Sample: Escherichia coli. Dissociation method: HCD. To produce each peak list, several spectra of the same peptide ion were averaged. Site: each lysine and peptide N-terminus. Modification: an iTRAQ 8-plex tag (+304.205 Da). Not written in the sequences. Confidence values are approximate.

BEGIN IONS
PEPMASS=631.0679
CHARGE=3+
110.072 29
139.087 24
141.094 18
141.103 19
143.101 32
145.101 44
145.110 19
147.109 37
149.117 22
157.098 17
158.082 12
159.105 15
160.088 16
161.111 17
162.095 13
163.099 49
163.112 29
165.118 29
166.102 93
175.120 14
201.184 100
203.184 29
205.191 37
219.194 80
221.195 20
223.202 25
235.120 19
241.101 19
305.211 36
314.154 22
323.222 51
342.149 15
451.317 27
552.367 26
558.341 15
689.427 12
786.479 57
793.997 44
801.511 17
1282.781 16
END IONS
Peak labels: immonium H = 110.072, cleaved tag = 305.211, y1 = 451.317, y2 = 552.367, y3 = 689.427, y4 = 786.479
Candidate peptides:
- PGTIKPHTK	90%
Modified residues: only the fixed ones | Elemental formula: C65[13C]21H147N22[15N]3O21 | Theoretical neutral mass: 1890.1819 Da | Matched intensity: 15% | Cleavages seen: 4 of 8 | Residues whose order the peaks leave open: P1-K5